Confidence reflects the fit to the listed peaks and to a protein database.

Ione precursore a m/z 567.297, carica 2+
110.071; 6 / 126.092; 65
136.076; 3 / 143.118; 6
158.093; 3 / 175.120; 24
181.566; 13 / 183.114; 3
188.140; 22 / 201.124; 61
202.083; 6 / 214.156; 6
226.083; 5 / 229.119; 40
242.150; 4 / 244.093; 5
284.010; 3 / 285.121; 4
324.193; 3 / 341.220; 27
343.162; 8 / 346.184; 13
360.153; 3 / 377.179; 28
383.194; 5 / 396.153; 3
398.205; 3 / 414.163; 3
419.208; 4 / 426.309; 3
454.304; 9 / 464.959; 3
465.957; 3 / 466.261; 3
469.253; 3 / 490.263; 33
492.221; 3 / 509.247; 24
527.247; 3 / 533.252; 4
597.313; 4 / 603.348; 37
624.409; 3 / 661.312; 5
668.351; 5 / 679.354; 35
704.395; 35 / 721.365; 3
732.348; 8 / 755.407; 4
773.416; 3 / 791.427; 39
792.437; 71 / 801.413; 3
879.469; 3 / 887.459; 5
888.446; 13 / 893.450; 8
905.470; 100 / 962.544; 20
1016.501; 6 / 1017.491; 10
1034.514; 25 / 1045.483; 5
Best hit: VENSTLISDR (firm, 99%)
Modified residues: none | Molecular formula: C46H80N14O19 | Bonds covered: 8 of 9 | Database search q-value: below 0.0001 | Protein: Intracellular protein transport protein USO1 (USO1, P25386) | Protein positions: 27-36 | Species: Saccharomyces cerevisiae | Order not shown by the fragments: S8-D9
Explained peaks:
y1 175.120
y3 377.179
y4 490.263
y5 603.348
y6 704.395
y7 791.427
y8 905.470
y9 1034.514
b2 229.119
b3 343.162
y1-NH3 158.093
y3-NH3 360.153
y7-H2O 773.416
y8-H2O 887.459
y8-NH3 888.446
y9-H2O 1016.501
y9-NH3 1017.491
y9-NH3++ 509.247
a2 201.124
NS internal 202.083
EN-H2O internal 226.083
EN internal 244.093

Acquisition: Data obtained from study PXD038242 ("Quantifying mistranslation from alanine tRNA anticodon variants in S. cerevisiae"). Origin (species): Saccharomyces cerevisiae. Sample details: material: cells; medium: medium lacking leucine and uracil. For digestion, trypsin was used. The instrument was Orbitrap Eclipse, and the fragmentation method was HCD.